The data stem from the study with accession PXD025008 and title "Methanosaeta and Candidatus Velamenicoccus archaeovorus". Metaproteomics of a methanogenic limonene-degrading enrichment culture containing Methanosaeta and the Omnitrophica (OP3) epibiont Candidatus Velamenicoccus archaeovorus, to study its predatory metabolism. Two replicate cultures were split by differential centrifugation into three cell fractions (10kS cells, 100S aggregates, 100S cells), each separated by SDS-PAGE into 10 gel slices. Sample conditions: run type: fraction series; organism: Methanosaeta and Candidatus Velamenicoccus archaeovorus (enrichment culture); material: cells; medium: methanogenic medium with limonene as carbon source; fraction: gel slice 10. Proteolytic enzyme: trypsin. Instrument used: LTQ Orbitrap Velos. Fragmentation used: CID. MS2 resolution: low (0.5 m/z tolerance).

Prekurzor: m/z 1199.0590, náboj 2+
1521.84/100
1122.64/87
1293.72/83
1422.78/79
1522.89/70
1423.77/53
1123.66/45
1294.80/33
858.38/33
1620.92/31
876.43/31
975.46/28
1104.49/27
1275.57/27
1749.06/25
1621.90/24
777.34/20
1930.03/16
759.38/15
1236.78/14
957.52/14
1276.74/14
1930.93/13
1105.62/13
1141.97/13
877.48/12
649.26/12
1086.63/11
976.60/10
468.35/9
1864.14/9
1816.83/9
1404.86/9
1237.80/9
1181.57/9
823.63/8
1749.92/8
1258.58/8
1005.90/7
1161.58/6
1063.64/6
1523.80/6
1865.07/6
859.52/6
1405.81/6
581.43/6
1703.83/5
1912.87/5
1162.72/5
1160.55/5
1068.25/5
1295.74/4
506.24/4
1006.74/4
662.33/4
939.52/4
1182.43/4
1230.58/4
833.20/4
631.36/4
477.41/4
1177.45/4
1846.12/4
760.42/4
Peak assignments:
* 468.35 = y4
* 581.43 = y5
* 823.63 = y7
* 1122.64 = y10
* 1236.78 = y11
* 1293.72 = y12
* 1422.78 = y13
* 1521.84 = y14
* 1620.92 = y15
* 1749.06 = y17
* 1864.14 = y18
* 1063.64 = y20++
* 1141.97 = y22++
* 649.26 = b6
* 777.34 = b8
* 876.43 = b9
* 975.46 = b10
* 1104.49 = b11
* 1161.58 = b12
* 1275.57 = b13
* 1703.83 = b17
* 1816.83 = b18
* 1930.03 = b19
* 631.36 = b6-H2O
* 759.38 = b8-H2O
* 858.38 = b9-H2O
* 957.52 = b10-H2O
* 1086.63 = b11-H2O
* 1258.58 = b13-NH3
* 1912.87 = b19-NH3
* 506.24 = a5
* 877.48 = b9 isotope
* 976.60 = b10 isotope
* 1123.66 = y10 isotope
* 1162.72 = b12 isotope
* 1237.80 = y11 isotope
* 1276.74 = b13 isotope
* 1294.80 = y12 isotope
* 1423.77 = y13 isotope
* 1522.89 = y14 isotope
* 1621.90 = y15 isotope
* 1749.92 = y17 isotope
* 1865.07 = y18 isotope
* 1930.93 = b19 isotope
Candidates, best first:
1) N(+0.98)GVDFDGAVVEGNPSDEIISYAK	90%
Modified residues: deamidation on N1 | Chemical formula: C104H157N25O40 | Bonds covered: 14 of 22 | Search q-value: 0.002 | Measured neutral mass: 2396.103 Da | Residues whose order the peaks leave open: G2-V3, D4-F5, G7-A8, P14-D16, S20-K23